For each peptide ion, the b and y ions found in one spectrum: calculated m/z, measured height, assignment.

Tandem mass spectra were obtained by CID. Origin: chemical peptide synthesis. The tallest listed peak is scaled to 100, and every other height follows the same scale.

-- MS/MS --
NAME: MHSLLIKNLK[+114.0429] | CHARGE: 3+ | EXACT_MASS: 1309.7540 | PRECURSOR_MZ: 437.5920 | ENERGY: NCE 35
187.624;3 <y2^2>,
244.645;3 <y3^2>,
261.156;81 <y1>,
269.107;61 <b2>,
291.657;10 <b5^2>,
308.692;7 <y4^2>,
348.199;14 <b6^2>,
356.139;35 <b3>,
365.235;21 <y5^2>,
374.240;16 <y2>,
412.247;7 <b7^2>,
421.777;20 <y6^2>,
469.223;27 <b4>,
478.319;5 <y7^2>,
488.283;16 <y3>,
521.835;52 <y8^2>,
525.810;54 <b9^2>,
582.307;82 <b5>,
590.364;100 <y9^2>,
616.378;47 <y4>,
695.391;44 <b6>,
729.462;21 <y5>,
823.486;8 <b7>,
842.546;6 <y6>,
937.529;1 <b8>,
1050.613;1 <b9>

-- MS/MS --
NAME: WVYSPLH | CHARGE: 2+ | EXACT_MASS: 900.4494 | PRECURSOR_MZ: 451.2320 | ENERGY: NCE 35
156.077;3 <y1>,
269.161;4 <y2>,
286.155;40 <b2>,
366.214;3 <y3>,
536.250;2 <b4>,
616.309;100 <y5>,
715.377;4 <y6>,
746.387;1 <b6>

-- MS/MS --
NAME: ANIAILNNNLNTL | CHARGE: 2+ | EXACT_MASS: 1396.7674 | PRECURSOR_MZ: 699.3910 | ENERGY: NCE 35
233.150;5 <y2>,
299.171;9 <b3>,
347.193;3 <y3>,
370.208;19 <b4>,
460.277;2 <y4>,
483.293;57 <b5>,
574.320;7 <y5>,
596.377;43 <b6>,
688.362;9 <y6>,
710.420;7 <b7>,
802.405;57 <y7>,
824.462;4 <b8>,
915.489;100 <y8>,
938.505;4 <b9>,
1028.573;18 <y9>,
1051.589;13 <b10>,
1099.611;7 <y10>,
1165.632;14 <b11>,
1266.680;1 <b12>

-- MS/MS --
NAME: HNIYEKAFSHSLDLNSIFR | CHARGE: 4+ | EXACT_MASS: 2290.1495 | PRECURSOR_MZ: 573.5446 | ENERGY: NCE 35
175.119;2 <y1>,
252.109;5 <b2>,
261.655;1 <y4^2>,
318.677;2 <y5^2>,
322.187;15 <y2>,
329.153;1 <b5^2>,
365.193;5 <b3>,
375.219;2 <y6^2>,
393.201;2 <b6^2>,
401.216;11 <y10^3>,
409.868;13 <b10^3>,
428.719;8 <b7^2>,
432.732;18 <y7^2>,
435.271;18 <y3>,
438.879;33 <b11^3>,
476.574;14 <b12^3>,
479.249;1 <y12^3>,
489.274;2 <y8^2>,
502.253;2 <b8^2>,
502.928;2 <y13^3>,
514.916;100 <b13^3>,
522.303;41 <y4>,
528.257;9 <b4>,
532.790;3 <y9^2>,
545.769;11 <b9^2>,
552.611;27 <b14^3>,
588.641;1 <y15^3>,
590.625;20 <b15^3>,
601.320;4 <y10^2>,
614.299;30 <b10^2>,
619.636;12 <b16^3>,
636.346;44 <y5>,
642.995;3 <y16^3>,
644.836;2 <y11^2>,
657.299;23 <b5>,
680.690;5 <y17^3>,
714.357;5 <b12^2>,
718.370;18 <y12^2>,
749.430;15 <y6>,
753.889;21 <y13^2>,
771.870;45 <b13^2>,
785.394;7 <b6>,
817.936;2 <y14^2>,
828.412;20 <b14^2>,
864.457;31 <y7>,
882.457;1 <y15^2>,
885.434;9 <b15^2>,
928.950;3 <b16^2>,
963.989;2 <y16^2>,
977.541;8 <y8>,
1064.573;3 <y9>

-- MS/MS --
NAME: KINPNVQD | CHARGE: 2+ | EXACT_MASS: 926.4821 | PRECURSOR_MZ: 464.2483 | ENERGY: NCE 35
134.045;4 <y1>,
227.145;1 <b4^2>,
242.186;11 <b2>,
262.103;25 <y2>,
284.166;7 <b5^2>,
333.700;42 <b6^2>,
356.229;83 <b3>,
361.172;6 <y3>,
397.730;100 <b7^2>,
453.282;8 <b4>,
567.325;17 <b5>,
572.267;79 <y5>,
666.393;54 <b6>,
686.310;14 <y6>,
794.452;32 <b7>,
799.394;1 <y7>

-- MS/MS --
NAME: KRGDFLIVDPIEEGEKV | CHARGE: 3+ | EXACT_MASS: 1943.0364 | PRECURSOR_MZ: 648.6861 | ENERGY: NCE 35
246.181;4 <y2>,
345.669;8 <y6^2>,
359.206;5 <b6^2>,
402.211;22 <y7^2>,
415.748;36 <b7^2>,
432.245;7 <y4>,
450.737;67 <y8^2>,
457.252;3 <b4>,
465.282;41 <b8^2>,
508.251;16 <y9^2>,
522.795;100 <b9^2>,
557.785;10 <y10^2>,
561.288;7 <y5>,
571.322;7 <b10^2>,
604.320;6 <b5>,
614.327;4 <y11^2>,
627.864;15 <b11^2>,
690.330;15 <y6>,
692.385;9 <b12^2>,
717.404;17 <b6>,
744.403;2 <y13^2>,
756.906;11 <b13^2>,
785.417;6 <b14^2>,
803.415;5 <y7>,
830.488;18 <b7>,
849.938;48 <b15^2>,
900.467;81 <y8>,
908.478;5 <y16^2>,
913.986;10 <b16^2>,
929.557;10 <b8>,
1015.494;50 <y9>,
1044.584;17 <b9>,
1114.563;21 <y10>,
1227.647;1 <y11>

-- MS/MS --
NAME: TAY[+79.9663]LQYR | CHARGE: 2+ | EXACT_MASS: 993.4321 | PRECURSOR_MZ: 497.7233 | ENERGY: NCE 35
173.092;15 <b2>,
175.119;4 <y1>,
338.182;20 <y2>,
411.681;1 <y5^2>,
416.122;19 <b3>,
447.199;16 <y6^2>,
466.241;16 <y3>,
529.206;7 <b4>,
579.325;30 <y4>,
657.264;6 <b5>,
820.328;4 <b6>,
822.355;100 <y5>,
893.392;4 <y6>

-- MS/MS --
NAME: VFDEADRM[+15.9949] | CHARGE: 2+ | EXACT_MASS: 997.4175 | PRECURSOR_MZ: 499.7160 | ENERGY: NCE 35
166.053;4 <y1>,
247.144;30 <b2>,
322.154;5 <y2>,
362.171;12 <b3>,
376.648;3 <y6^2>,
417.193;2 <b7^2>,
437.181;15 <y3>,
450.182;10 <y7^2>,
491.214;13 <b4>,
508.218;18 <y4>,
562.251;6 <b5>,
637.261;16 <y5>,
677.278;3 <b6>,
752.288;100 <y6>,
833.379;10 <b7>,
899.356;6 <y7>

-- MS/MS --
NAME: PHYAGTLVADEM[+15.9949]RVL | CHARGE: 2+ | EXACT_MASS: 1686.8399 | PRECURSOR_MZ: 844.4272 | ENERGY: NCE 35
235.119;2 <b2>,
387.271;4 <y3>,
398.182;7 <b3>,
469.219;11 <b4>,
513.256;4 <b10^2>,
526.241;9 <b5>,
534.307;9 <y4>,
581.810;4 <y10^2>,
610.321;2 <y11^2>,
627.289;11 <b6>,
663.349;38 <y5>,
727.371;5 <y13^2>,
729.346;27 <b13^2>,
740.373;31 <b7>,
778.376;100 <y6>,
795.901;44 <y14^2>,
849.413;5 <y7>,
910.478;20 <b9>,
948.482;38 <y8>,
1025.505;31 <b10>,
1061.566;16 <y9>,
1154.548;11 <b11>,
1162.614;7 <y10>,
1219.635;29 <y11>,
1290.672;29 <y12>,
1301.583;4 <b12>,
1453.736;36 <y13>

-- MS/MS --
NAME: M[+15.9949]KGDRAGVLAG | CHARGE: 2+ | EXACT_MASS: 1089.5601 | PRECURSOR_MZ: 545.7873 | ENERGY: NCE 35
260.160;3 <y3>,
276.138;5 <b2>,
366.677;1 <b7^2>,
416.250;14 <y5>,
448.186;5 <b4>,
472.270;5 <y10^2>,
472.753;74 <b9^2>,
487.287;1 <y6>,
508.271;100 <b10^2>,
604.287;3 <b5>,
643.389;7 <y7>,
675.324;3 <b6>,
732.346;2 <b7>,
758.416;4 <y8>,
815.437;31 <y9>,
831.414;17 <b8>,
943.532;2 <y10>,
944.498;7 <b9>

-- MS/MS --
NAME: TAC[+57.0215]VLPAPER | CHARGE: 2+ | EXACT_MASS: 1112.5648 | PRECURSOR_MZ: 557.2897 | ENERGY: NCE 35
333.123;5 <b3>,
401.214;6 <y3>,
432.191;15 <b4>,
471.247;46 <y8^2>,
545.275;53 <b5>,
569.304;100 <y5>,
642.328;2 <b6>,
682.388;30 <y6>,
713.365;5 <b7>,
781.457;14 <y7>,
941.487;5 <y8>

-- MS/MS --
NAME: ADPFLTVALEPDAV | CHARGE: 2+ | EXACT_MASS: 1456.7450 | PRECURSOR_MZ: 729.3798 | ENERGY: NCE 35
401.203;31 <y4>,
431.193;4 <b4>,
530.246;40 <y5>,
544.277;27 <b5>,
643.330;22 <y6>,
645.324;27 <b6>,
714.367;100 <y7>,
744.393;73 <b7>,
813.435;29 <y8>,
815.430;18 <b8>,
914.483;29 <y9>,
928.514;67 <b9>,
1027.567;4 <y10>,
1057.556;42 <b10>,
1340.673;2 <b13>

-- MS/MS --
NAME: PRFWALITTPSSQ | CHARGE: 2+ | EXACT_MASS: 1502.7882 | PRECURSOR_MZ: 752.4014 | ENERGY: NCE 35
234.108;4 <y2>,
254.161;3 <b2>,
321.140;2 <y3>,
401.230;4 <b3>,
418.193;95 <y4>,
442.761;2 <b7^2>,
493.285;2 <b8^2>,
519.241;26 <y5>,
543.808;4 <b9^2>,
587.309;13 <b4>,
592.335;1 <b10^2>,
620.289;19 <y6>,
635.851;4 <b11^2>,
658.346;15 <b5>,
679.367;66 <b12^2>,
703.875;6 <y12^2>,
733.373;20 <y7>,
771.430;34 <b6>,
846.457;7 <y8>,
884.514;69 <b7>,
917.494;3 <y9>,
985.562;31 <b8>,
1086.609;100 <b9>,
1103.573;2 <y10>,
1270.694;4 <b11>,
1357.726;18 <b12>